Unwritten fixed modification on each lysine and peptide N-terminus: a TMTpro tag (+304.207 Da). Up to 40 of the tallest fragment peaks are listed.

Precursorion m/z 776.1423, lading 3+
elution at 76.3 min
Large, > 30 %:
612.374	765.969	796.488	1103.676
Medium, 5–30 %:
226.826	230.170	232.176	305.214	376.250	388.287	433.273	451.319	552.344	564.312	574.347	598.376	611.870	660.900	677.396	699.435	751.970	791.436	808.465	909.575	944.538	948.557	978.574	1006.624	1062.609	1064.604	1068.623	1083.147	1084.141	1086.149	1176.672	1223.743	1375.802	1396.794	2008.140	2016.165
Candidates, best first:
* QMLNKPPLPFTK (0.99)
PTMs: only the fixed ones; Theoretical neutral mass: 2325.4064 Da; Mass error: -0.6 ppm; Intensity explained: 59%
Ions assigned: 451.319 (y1), 699.435 (y3), 796.488 (y4), 909.575 (y5), 1006.624 (y6), 1103.676 (y7), 552.344 (y7^2), 433.273 (b1), 564.312 (b2), 677.396 (b3), 791.436 (b4), 1223.743 (b5), 612.374 (b5^2), 660.900 (b6^2), 765.969 (b8^2), 305.214 (cleaved tag)

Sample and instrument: Protease for the digest: trypsin. The instrument in this experiment was Orbitrap Fusion Lumos.